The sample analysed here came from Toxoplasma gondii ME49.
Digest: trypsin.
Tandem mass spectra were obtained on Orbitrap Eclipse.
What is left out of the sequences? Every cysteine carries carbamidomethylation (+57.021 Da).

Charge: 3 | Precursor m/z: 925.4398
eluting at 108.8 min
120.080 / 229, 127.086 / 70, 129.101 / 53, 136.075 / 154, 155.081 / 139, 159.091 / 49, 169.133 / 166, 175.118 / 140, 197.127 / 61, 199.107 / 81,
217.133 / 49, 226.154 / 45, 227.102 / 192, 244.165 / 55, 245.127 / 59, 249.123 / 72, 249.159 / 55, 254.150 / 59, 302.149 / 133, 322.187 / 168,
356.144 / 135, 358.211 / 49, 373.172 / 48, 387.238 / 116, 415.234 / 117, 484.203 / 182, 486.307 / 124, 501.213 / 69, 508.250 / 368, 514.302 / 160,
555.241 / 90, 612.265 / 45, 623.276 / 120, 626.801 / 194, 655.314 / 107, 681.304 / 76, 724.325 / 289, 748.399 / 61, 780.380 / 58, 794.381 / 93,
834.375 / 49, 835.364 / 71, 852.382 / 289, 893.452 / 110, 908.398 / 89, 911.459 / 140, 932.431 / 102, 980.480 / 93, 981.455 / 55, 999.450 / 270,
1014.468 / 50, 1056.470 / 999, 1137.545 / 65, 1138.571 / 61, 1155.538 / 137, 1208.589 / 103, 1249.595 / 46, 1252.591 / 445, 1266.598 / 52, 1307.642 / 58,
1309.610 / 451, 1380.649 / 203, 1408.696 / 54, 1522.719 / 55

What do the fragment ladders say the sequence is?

The precursor is at m/z 925.4398, its charge is 3+, and its neutral mass is 2773.298 Da.

y ions: C-terminus first, starting mass water plus a proton (19.018):
y1 175.118: +156.100 = R
y2 322.187: +147.069 = F
y(n) 508.250: +186.063 = a gap (could be W, or A + D, or E + G, in either order)
y(n) 623.276: +115.026 = D
y(n) 724.325: +101.049 = T
y(n) 852.382: +128.057 = Q
y(n) 999.450: +147.068 = F
y(n) 1056.470: +57.020 = G
y(n) 1155.538: +99.068 = V
y(n) 1252.591: +97.053 = P
y(n) 1309.610: +57.019 = G
y(n) 1380.649: +71.039 = A
Spacing between the final y ion and MH+: 1393.66 = a gap (residues unknown)

b fragments, read from the N-terminus, starting with one proton (1.007):
b2 155.081: +154.074 = a gap (could be G + P, in either order)
b3 302.149: +147.068 = F
b4 415.234: +113.085 = L/I
b5 514.302: +99.068 = V
b7 748.399: +234.097 = a gap (could be A + Y, or F + S, or H + P, in either order)
b8 911.459: +163.060 = Y
b(n) 1266.598: +355.139 = a gap (residues unknown)
b(n) 1522.719: +256.121 = tentatively Q + Q

Joining the ladders at b 1266.598 and y 1380.649: 128.07 = Q

What the steps support is [gap 154.074]FLV[gap 234.097]Y[gap 355.139]QAGPVGFQTD[gap 186.063]FR; they leave the rest open. L = Leu or Ile.

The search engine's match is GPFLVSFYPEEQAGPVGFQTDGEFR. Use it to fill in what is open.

- GP: calculated 154.074, observed 154.074
- SF: calculated 234.100, observed 234.097
- PEE: calculated 355.138, observed 355.139
- GE: calculated 186.064, observed 186.063
The whole peptide comes to 2773.302 Da, against 2773.298 measured.

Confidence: confident, 99%
Fragment assignments: 175.118 is y1; 322.187 is y2; 508.250 is y4; 623.276 is y5; 724.325 is y6; 852.382 is y7; 999.450 is y8; 1056.470 is y9; 1155.538 is y10; 1252.591 is y11; 626.801 is y11^2; 1309.610 is y12; 655.314 is y12^2; 1380.649 is y13; 932.431 is y17^2; 155.081 is b2; 302.149 is b3; 415.234 is b4; 514.302 is b5; 748.399 is b7; 911.459 is b8; 1266.598 is b11; 1522.719 is b14; 834.375 is y7-18; 893.452 is b8-18; 127.086 is a2; 387.238 is a4; 486.307 is a5; 169.133 is int(PV-28); 197.127 is int(PV); 199.107 is int(PE-28); 217.133 is int(PF-28); 227.102 is int(PE); 245.127 is int(PF); 254.150 is int(GPV); 356.144 is int(PEE); 358.211 is int(PFL); 484.203 is int(PEEQ); 555.241 is int(PEEQA); 612.265 is int(PEEQAG); 120.080 is F immonium; 136.075 is Y immonium